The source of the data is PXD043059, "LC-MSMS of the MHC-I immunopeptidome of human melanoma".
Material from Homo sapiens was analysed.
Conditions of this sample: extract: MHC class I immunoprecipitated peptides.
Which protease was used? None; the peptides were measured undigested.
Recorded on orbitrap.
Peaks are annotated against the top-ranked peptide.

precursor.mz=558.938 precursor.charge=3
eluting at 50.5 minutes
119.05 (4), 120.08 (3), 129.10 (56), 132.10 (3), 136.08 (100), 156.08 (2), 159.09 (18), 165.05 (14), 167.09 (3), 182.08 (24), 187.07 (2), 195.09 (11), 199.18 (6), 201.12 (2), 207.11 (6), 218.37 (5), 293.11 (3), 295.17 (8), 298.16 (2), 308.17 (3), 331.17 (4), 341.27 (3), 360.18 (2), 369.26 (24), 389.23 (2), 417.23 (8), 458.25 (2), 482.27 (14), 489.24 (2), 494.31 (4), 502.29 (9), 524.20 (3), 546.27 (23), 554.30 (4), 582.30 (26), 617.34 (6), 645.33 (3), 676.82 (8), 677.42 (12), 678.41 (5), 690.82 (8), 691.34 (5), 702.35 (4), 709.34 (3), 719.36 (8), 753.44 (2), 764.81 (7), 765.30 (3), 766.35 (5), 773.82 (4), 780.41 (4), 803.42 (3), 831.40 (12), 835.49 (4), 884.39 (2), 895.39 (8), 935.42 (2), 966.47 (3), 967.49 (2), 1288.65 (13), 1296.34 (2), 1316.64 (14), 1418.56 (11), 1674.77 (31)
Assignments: 182.08 y1, 295.17 y2, 489.24 y4, 617.34 y5, 780.41 y6, 966.47 y8, 417.23 b3, 546.27 b4, 709.34 b5, 766.35 b6, 895.39 b7, 690.82 b11++, 482.27 b4-CH4SO, 691.34 b5-H2O, 831.40 b7-CH4SO, 1316.64 b11-CH4SO, 389.23 a3, 308.17 int. GHL, 136.08 Imm-Y
ID: RM(+15.99)LEYGEYKGHLY [firm, 99%]
PTMs: oxidation on M2
Intensity explained: 42%
Cleavages seen: 9 of 12
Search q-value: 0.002
Order not shown by the fragments: R1-L3, G10-H11